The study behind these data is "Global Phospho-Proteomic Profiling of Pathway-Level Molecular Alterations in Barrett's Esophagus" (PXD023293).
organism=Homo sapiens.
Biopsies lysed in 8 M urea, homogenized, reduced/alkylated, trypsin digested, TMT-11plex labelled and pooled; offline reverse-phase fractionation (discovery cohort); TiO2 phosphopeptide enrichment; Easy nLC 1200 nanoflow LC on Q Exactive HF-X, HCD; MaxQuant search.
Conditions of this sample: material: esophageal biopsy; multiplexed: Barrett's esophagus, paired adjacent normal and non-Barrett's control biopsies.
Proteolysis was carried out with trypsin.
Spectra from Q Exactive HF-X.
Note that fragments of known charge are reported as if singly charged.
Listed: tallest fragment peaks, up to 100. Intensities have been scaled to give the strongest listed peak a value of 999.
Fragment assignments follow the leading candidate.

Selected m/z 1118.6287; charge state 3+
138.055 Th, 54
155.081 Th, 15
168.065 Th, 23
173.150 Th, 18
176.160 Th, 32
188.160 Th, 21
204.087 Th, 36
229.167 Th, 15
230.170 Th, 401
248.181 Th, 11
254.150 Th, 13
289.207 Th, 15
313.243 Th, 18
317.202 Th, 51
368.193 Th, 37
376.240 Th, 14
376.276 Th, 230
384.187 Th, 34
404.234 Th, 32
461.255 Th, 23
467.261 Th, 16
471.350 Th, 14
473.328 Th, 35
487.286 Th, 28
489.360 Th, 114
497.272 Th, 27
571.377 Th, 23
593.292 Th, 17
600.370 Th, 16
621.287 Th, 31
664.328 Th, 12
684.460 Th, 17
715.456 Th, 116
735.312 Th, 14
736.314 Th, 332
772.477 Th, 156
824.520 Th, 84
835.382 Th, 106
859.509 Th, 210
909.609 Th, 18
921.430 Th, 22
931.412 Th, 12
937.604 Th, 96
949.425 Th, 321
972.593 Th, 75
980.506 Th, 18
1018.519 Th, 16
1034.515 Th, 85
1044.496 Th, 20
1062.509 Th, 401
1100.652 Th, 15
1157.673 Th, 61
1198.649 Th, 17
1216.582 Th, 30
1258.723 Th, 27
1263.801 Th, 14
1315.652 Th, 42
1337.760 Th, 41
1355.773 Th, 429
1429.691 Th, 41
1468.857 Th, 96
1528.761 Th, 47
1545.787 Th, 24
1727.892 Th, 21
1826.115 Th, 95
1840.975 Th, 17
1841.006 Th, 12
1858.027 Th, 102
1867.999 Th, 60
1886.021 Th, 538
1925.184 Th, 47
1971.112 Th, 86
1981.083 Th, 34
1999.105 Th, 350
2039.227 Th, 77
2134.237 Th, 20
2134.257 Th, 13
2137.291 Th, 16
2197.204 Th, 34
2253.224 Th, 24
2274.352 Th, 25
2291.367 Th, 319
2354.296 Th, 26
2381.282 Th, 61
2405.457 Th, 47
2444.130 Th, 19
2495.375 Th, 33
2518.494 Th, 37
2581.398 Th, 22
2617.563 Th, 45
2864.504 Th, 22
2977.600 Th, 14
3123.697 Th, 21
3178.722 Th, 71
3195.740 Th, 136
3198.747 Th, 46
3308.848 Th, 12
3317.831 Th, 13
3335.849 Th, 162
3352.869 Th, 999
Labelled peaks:
y1 376.276
y2 489.360
y4 715.456
y5 772.477
y6 859.509
y7 972.593
y8 1100.652
y9 1157.673
y10 1258.723
y11 1355.773
y12 1468.857
y13 1826.115
y14 1925.184
y15 2039.227
y19 2405.457
b1 317.202
b2 404.234
b3 461.255
b4 621.287
b5 736.314
b6 835.382
b7 949.425
b8 1062.509
b10 1216.582
b11 1315.652
b12 1429.691
b13 1528.761
b14 1886.021
b15 1999.105
b17 2197.204
b20 2495.375
y2-H2O 471.350
y11-H2O 1337.760
y18-H2O 2274.352
b7-H2O 931.412
b8-H2O 1044.496
b14-H2O 1867.999
b15-H2O 1981.083
a1 289.207
a2 376.240
a4 593.292
a7 921.430
a8 1034.515
a14 1858.027
a15 1971.112
PG internal 155.081
PGV internal 254.150
PGVN internal 368.193
PTGQ internal 384.187
PGVNV internal 467.261
PTGQI internal 497.272
NVK(tmt) internal 571.377
NVK(tmt)L internal 684.460
PGVNVK(tmt) internal 824.520
tag ion 230.170
ID: (tmt)-SSGC(cam)DVNLPGVNVK(tmt)LPTGQISGPEIK(tmt), 0.99
Mods: a TMT 6/10/11-plex tag on the N-terminus, carbamidomethylation on C4, a TMT 6/10/11-plex tag on K14 and a TMT 6/10/11-plex tag on K26
Molecular formula: C138[13C]12H252N35[15N]3O45S
Explained intensity: 67%
Bond coverage: 23 of 25
From protein: Neuroblast differentiation-associated protein AHNAK (AHNAK, Q09666)
Organism: Homo sapiens
Measured neutral mass: 3352.864 Da
Stretches of unproven order: P9-G10, P23-E24